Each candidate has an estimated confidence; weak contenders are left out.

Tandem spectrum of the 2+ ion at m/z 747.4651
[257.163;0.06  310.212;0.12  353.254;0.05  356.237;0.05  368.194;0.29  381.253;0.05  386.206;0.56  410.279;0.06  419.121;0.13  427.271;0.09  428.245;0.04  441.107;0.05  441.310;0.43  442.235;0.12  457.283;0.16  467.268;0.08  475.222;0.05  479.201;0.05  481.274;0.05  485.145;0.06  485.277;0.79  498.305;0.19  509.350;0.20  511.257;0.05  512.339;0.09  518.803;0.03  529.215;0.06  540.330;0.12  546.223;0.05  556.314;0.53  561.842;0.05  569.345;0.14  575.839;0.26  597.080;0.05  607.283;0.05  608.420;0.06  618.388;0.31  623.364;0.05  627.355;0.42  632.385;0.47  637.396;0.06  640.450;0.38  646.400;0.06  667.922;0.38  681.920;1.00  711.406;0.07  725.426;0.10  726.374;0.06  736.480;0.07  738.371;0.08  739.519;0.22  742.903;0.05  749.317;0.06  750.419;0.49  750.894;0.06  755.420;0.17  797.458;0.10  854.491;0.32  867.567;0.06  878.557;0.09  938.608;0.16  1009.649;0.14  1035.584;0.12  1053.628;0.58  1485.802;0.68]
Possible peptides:
1. AGKEVAAQVKAPLVL: 0.99
Calculated monoisotopic mass: 1492.8977 Da
Share of listed intensity explained: 65%
Backbone bonds with an ion: 12 of 14
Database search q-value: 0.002
Source protein: Parkinson disease protein 7 homolog (Cadr_000013169, A0A5N4DDL3)
Organism: Camelus dromedarius
Residues the ladder does not order: A1-K3
Peak assignments:
441.31  y4+
512.34  y5+
640.45  y6+
739.52  y7+
867.57  y8+
938.61  y9+
1009.65  y10+
257.16  b3+
386.21  b4+
485.28  b5+
556.31  b6+
627.36  b7+
755.42  b8+
854.49  b9+
1053.63  b11+
575.84  b12++
632.39  b13++
681.92  b14++
368.19  b4-H2O+
467.27  b5-H2O+
738.37  b8-NH3+
1035.58  b11-H2O+
518.80  b11-NH3++
623.36  b13-H2O++
457.28  a5+
310.21  PLV internal
356.24  QVK internal
381.25  APLV internal
410.28  KAPL internal
427.27  AQVK internal

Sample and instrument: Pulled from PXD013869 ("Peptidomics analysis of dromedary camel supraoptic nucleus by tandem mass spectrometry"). In terms of species, the sample is from Camelus dromedarius. Seasonal peptidomics of the dromedary camel supraoptic nucleus, part of a study linking hypothalamo-neurohypophyseal system adaptation to summer dehydration. Tissue extracts from summer (n=3) and winter (n=4) animals were pooled by season, fractionated by HPLC, and peptide-containing fractions were characterized by LC-MS/MS for qualitative comparison. No digest: the peptides were measured without adding a protease. Acquisition instrument: impact HD.